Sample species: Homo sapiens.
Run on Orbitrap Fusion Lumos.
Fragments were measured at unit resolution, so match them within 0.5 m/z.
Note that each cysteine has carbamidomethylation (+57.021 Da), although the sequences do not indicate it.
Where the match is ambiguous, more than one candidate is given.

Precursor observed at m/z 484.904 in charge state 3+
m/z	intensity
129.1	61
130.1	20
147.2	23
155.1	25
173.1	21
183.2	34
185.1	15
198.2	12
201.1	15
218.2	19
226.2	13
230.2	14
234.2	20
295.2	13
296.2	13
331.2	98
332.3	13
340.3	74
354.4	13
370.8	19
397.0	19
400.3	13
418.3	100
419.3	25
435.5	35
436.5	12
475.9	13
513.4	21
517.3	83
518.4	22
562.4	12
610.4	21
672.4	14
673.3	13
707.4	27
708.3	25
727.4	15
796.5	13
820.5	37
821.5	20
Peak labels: nothing assigned
Match: no peptide assigned
Observed mass: 1451.690 Da